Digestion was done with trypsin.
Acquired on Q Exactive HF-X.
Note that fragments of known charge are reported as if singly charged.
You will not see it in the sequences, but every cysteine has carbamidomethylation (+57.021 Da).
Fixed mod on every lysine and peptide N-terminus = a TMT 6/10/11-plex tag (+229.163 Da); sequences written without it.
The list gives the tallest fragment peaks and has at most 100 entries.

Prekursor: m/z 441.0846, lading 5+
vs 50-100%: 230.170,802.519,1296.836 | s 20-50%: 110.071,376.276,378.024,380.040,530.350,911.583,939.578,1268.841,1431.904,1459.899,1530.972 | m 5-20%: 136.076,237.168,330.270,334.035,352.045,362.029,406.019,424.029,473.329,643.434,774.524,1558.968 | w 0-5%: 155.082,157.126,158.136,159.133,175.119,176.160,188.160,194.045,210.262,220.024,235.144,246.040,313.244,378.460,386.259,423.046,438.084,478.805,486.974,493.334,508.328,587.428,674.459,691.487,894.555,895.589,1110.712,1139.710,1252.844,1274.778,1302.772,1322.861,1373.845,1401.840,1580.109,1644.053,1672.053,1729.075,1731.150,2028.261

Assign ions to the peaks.
376.28,y1 +K
473.33,y2 +P
237.17,y2^2
530.35,y3 +G
643.43,y4 +I
587.43,b1 +K
674.46,b2 +S
802.52,b3 +Q
939.58,b4 +H
1296.84,b5 +K
1459.90,b6 +Y
1558.97,b7 +V
1672.05,b8 +I
1729.08,b9 +G
774.52,a3
911.58,a4
1268.84,a5
1431.90,a6
1530.97,a7
1644.05,a8
155.08,internal GP
110.07,immonium H
136.08,immonium Y
230.17,whole tag

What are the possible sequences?
KSQHKYVIGPK (0.99)

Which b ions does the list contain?
b1, b2, b3, b4, b5, b6, b7, b8 and b9.

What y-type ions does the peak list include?
y1, y2, y3 and y4.